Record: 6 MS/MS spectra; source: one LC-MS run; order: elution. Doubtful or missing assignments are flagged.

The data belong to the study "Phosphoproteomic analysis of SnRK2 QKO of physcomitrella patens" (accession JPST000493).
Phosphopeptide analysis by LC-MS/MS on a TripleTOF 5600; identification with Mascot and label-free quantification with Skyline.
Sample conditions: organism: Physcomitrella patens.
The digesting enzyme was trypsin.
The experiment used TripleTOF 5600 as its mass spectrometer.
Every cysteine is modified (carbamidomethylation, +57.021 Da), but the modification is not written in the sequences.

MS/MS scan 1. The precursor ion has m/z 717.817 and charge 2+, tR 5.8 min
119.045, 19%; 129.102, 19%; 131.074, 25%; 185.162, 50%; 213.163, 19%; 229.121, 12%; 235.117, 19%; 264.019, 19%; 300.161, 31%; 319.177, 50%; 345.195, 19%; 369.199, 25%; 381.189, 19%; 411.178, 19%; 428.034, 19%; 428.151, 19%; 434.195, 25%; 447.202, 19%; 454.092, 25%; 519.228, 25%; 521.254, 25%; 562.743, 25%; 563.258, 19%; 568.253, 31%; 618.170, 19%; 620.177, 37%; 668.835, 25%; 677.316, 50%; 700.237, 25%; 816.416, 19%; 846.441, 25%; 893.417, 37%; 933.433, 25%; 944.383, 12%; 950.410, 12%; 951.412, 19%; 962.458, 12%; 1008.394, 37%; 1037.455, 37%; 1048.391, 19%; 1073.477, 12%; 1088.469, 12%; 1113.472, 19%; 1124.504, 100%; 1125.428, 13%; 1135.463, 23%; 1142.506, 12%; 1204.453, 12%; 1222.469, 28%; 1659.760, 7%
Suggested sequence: LVSSGFS[Phospho]GVSDGSR
Match probability: 98%
Runners-up: none
Backbone bonds with an ion: 6 of 13 | Neutral mass: 1433.619 Da
Fragment assignments: {"y12-H3PO4": 1124.504, "y7": 677.316, "a2": 185.162, "y3": 319.177, "y9-H3PO4": 893.417, "y11-H3PO4": 1037.455, "y12": 1222.469, "y4": 434.195, "y11-H3PO4++": 519.228, "y12-H3PO4++": 562.743, "parent-H3PO4++": 668.835, "y11": 1135.463, "y10": 1048.391, "b2": 213.163, "y9-H3PO4++": 447.202, "b9-H3PO4": 816.416, "y12-H2O": 1204.453}

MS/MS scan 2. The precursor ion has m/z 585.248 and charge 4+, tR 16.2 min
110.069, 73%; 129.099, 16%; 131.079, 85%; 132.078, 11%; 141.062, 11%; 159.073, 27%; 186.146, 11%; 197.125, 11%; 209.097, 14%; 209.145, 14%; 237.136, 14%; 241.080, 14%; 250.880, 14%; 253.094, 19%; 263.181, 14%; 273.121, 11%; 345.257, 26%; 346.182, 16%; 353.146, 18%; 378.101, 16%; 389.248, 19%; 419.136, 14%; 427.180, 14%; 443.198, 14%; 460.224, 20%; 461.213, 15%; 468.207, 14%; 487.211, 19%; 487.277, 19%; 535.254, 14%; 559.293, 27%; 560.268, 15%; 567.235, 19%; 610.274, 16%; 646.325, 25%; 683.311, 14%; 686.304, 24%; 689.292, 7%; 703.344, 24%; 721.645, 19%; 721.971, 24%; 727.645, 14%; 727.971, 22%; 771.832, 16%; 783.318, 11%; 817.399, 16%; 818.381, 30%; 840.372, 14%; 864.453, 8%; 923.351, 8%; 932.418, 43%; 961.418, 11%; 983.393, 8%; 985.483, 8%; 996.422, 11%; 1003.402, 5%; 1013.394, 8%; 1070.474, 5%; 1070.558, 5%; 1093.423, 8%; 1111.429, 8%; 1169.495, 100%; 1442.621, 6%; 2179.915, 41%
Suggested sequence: SADGNGSAHVNGSDHDNGSVNGNR
Match probability: 90%
Runners-up: none
Backbone bonds with an ion: 10 of 23 | Neutral mass: 2336.963 Da
Fragment assignments: {"parent++": 1169.495, "a2": 131.079, "imm. H": 110.069, "y9": 932.418, "y22": 2179.915, "y5": 559.293, "y6": 646.325, "y7": 703.344, "b23+++": 721.971, "y4": 460.224, "y3": 346.182, "y8": 817.399, "y4-NH3": 443.198, "y14": 1442.621}

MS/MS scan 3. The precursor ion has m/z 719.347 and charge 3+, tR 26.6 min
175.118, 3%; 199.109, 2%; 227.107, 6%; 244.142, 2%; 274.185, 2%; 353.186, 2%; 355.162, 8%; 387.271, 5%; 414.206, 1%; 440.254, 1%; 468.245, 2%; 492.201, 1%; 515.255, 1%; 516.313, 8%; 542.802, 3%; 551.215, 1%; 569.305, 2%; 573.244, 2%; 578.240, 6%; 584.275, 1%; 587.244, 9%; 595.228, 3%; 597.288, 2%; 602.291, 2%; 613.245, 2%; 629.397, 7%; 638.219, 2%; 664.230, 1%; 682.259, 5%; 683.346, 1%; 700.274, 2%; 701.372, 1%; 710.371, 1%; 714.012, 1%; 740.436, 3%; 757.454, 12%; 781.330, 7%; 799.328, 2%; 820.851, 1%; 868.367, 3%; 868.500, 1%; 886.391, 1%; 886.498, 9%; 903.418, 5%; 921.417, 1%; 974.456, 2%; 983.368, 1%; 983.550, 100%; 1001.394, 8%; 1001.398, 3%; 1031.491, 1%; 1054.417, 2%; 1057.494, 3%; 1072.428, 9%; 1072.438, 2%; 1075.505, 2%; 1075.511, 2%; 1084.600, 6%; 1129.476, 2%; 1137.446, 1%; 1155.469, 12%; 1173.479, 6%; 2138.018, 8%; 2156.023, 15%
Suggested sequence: SRS[Phospho]TTSVSDATPEQIEIVR
Match probability: 75%
Runners-up: SRST[Phospho]TSVSDATPEQIEIVR (confidence 20%)
The doubt is over which residue is modified.
Neutral mass: 2155.019 Da
Fragment assignments (top candidate): {"y8": 983.550, "parent": 2156.023, "y6": 757.454, "b11-H2O": 1155.469, "b10": 1072.428, "y7": 886.498, "b11++": 587.244, "internal PEQ": 355.162, "b9": 1001.394, "y4": 516.313, "y5": 629.397, "b7-H2O": 781.330, "b11-H2O++": 578.240, "b11": 1173.479, "y9": 1084.600, "b9-H3PO4": 903.418, "b6-H2O": 682.259, "y3": 387.271, "y9++": 542.802, "b5-H2O": 595.228, "y6-NH3": 740.436, "y1": 175.118, "b10-H3PO4": 974.456, "internal PEQIE": 597.288, "b6-H3PO4": 602.291, "b7": 799.328, "b11-H3PO4": 1075.505, "internal PEQI": 468.245, "y2": 274.185, "internal TP": 199.109, "b2": 244.142, "b6": 700.274, "b10-H2O": 1054.417, "internal PEQIEI": 710.371, "b9-H2O++": 492.201, "b4-H3PO4": 414.206, "b5-H3PO4": 515.255, "b15++": 820.851}

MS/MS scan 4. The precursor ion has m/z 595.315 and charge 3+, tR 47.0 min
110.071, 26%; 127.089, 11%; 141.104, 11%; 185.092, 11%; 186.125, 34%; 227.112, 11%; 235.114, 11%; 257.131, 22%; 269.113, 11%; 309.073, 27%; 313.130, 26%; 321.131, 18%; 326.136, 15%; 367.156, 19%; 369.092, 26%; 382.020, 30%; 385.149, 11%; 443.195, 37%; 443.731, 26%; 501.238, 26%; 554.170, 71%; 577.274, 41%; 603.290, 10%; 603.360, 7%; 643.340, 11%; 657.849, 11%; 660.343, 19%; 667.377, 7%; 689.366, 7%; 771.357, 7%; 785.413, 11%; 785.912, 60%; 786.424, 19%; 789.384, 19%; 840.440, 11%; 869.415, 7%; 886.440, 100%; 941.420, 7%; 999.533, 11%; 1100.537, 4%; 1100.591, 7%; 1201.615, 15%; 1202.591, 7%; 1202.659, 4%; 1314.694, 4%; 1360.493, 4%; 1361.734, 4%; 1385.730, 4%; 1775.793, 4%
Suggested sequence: NVGQAITTLPEGFTAHK
Match probability: 99%
Runners-up: none
Backbone bonds with an ion: 9 of 16 | Neutral mass: 1782.923 Da
Fragment assignments: {"y8": 886.440, "y15++": 785.912, "a2": 186.125, "imm. H": 110.071, "y8++": 443.731, "y6": 660.343, "y7": 789.384, "y11": 1201.615, "y9": 999.533, "y12++": 657.849, "b8": 785.413, "y8-NH3": 869.415, "y10": 1100.591, "y12": 1314.694, "y13": 1385.730}

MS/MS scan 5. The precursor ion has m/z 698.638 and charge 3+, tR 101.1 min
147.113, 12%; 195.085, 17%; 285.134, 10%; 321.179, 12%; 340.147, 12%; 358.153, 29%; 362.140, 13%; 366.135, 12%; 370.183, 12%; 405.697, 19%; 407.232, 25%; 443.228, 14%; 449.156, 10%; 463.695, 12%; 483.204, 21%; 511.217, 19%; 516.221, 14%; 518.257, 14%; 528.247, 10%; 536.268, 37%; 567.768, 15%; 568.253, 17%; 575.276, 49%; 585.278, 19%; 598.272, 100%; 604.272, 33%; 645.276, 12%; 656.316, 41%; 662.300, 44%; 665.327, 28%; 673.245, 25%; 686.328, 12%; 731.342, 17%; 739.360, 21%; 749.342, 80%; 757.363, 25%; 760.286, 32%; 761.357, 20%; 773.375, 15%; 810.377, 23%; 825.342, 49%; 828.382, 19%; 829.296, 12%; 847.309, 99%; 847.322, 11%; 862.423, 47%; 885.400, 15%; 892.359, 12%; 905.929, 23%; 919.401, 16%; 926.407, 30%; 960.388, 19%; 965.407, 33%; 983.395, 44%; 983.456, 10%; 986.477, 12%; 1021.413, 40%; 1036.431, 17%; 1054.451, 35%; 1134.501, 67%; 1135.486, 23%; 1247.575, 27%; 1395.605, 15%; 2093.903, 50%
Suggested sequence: VDM[Oxidation]SGKEEELLSSGSQSS[Phospho]K
Match probability: 40%
Runners-up: VDM[Oxidation]SGKEEELLSSGS[Phospho]QSSK (confidence 35%); VDM[Oxidation]SGKEEELLSSGSQS[Phospho]SK (confidence 25%)
The doubt is over which residue is modified.
Neutral mass: 2092.892 Da
Fragment assignments (top candidate): {"y8-H3PO4": 749.342, "b10": 1134.501, "parent": 2093.903, "y6-H3PO4": 575.276, "y9-H3PO4": 862.423, "y7-H3PO4": 662.300, "b9": 1021.413, "b18-H2O++": 965.407, "y7": 760.286, "b11": 1247.575, "y6": 673.245, "y9": 960.388, "b9++": 511.217, "y5-H3PO4": 518.257, "b3": 362.140, "y1": 147.113, "y8-H2O": 829.296, "b8": 892.359, "y8": 847.322, "y10-H2O++": 528.247}

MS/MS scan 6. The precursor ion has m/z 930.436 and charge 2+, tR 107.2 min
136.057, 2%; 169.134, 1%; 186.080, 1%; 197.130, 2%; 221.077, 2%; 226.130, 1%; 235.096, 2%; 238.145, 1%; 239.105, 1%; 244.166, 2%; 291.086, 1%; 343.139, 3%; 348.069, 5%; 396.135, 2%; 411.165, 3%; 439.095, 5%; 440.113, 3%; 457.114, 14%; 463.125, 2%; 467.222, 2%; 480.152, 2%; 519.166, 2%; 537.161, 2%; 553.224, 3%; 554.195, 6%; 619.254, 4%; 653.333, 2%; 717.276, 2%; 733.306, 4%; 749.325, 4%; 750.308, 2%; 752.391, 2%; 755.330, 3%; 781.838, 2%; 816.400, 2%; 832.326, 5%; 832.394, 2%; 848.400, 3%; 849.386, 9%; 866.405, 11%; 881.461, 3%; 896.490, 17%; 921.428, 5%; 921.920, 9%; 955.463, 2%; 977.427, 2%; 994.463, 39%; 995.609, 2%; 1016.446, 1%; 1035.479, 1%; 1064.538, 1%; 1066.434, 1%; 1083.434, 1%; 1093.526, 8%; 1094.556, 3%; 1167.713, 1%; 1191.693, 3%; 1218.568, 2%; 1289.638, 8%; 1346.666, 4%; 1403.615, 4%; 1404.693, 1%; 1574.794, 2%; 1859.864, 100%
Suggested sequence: NGNGNGGPVVPAAGTSVS[Phospho]PK
Match probability: 85%
Runners-up: something else (confidence 15%)
Backbone bonds with an ion: 8 of 19 | Neutral mass: 1858.857 Da
Fragment assignments: {"parent": 1859.864, "y10": 994.463, "y10-H3PO4": 896.490, "b10": 866.405, "b10-NH3": 849.386, "parent-NH3++": 921.920, "y11": 1093.526, "y13": 1289.638, "b7-NH3": 554.195, "parent-H2O++": 921.428, "b9-H2O": 749.325, "y14": 1346.666, "y7": 755.330, "parent-H3PO4++": 881.461, "y13-H3PO4": 1191.693, "b10-H2O": 848.400, "b4": 343.139, "y3": 411.165, "b9-NH3": 750.308, "y10-NH3": 977.427, "y2": 244.166}